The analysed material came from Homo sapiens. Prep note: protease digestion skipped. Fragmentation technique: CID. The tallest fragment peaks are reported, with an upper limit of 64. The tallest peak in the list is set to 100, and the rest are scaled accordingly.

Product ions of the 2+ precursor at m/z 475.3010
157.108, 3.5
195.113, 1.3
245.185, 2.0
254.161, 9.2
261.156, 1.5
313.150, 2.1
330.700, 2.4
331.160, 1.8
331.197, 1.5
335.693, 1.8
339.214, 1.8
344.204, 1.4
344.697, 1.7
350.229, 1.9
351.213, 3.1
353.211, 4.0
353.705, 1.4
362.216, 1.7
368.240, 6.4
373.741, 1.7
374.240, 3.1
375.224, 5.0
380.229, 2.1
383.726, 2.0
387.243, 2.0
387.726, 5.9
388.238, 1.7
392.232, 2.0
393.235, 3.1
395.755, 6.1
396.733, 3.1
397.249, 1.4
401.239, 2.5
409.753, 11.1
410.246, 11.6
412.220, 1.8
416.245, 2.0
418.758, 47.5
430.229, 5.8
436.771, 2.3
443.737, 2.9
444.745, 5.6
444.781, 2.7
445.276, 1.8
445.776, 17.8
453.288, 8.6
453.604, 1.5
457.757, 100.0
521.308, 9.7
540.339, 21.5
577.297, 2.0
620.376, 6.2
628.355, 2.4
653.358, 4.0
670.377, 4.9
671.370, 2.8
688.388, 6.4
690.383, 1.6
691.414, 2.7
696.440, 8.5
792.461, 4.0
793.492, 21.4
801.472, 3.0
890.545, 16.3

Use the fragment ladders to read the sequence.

The precursor at m/z 475.3010 with charge 2+ has a neutral mass of 948.587 Da.

Reading the y ions from the C-terminus, with water plus a proton (19.018) as the start:
y2 245.185: +226.167 = a gap consistent with L/I + L/I
y? 540.339: +295.154 = a stretch of undetermined residues
y? 696.440: +156.101 = R
y? 793.492: +97.052 = P
The gap from the last y ion to the whole peptide (MH+) is 156.10, which corresponds to R

What the steps support is RPR[295.154 Da][226.167 Da]; they leave the rest open.

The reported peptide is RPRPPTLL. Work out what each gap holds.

The gap of 295.154 is PPT, calculated 295.153.
The gap of 226.167 is LL, calculated 226.168.
Whole peptide: calculated 948.587 Da, measured 948.587.

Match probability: 0.99
Explained peaks: 540.339 [y5] | 793.492 [y7] | 409.753 [b7 2+] | 254.161 [b2] | 696.440 [y6] | 688.388 [b6-NH3] | 353.211 [b6 2+] | 351.213 [internal PRP] | 393.235 [b3-NH3] | 801.472 [b7-NH3] | 401.239 [b7-NH3 2+] | 245.185 [y2] | 344.697 [b6-NH3 2+] | 344.204 [b6-H2O 2+] | 397.249 [y7 2+]
Likely also present: GTTAVFINK/2 at m/z 475.77, with 261.156 [y2] | 331.160 [b4] | 374.240 [y3] | 430.229 [b5] | 521.308 [y4] | 577.297 [b6] | 620.376 [y5] | 690.383 [b7] | 691.414 [y6] | 792.461 [y7]